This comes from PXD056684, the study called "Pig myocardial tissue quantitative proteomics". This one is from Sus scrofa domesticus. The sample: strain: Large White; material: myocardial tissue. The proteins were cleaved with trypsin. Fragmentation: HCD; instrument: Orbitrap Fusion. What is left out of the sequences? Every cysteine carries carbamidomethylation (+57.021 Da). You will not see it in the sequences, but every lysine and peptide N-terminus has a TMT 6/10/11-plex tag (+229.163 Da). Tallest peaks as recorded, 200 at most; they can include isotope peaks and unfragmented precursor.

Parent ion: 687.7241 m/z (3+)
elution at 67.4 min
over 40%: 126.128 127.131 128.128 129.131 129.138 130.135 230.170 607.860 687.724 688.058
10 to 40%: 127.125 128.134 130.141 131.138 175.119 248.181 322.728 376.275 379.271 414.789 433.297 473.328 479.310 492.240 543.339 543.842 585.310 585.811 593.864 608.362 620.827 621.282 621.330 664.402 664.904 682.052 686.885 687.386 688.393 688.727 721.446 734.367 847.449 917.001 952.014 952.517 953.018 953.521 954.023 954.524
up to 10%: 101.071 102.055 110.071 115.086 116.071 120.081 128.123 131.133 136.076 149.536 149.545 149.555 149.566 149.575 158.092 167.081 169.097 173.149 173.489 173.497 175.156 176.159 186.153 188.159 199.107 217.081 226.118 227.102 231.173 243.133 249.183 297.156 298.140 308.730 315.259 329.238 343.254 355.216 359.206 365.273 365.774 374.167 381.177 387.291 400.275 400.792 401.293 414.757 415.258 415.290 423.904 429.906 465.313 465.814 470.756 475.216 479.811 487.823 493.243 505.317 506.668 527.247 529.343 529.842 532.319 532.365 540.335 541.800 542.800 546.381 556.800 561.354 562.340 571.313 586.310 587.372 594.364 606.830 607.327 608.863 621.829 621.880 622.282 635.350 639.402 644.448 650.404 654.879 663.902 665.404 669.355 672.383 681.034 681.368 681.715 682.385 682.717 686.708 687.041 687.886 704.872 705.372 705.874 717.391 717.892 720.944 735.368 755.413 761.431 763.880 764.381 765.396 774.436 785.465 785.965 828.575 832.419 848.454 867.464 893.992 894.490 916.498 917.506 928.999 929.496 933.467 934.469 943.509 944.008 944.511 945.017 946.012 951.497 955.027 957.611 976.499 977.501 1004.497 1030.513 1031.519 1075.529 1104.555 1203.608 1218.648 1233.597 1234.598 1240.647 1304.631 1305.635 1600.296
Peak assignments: -
Peptide candidates: unidentified
Neutral mass: 2060.150 Da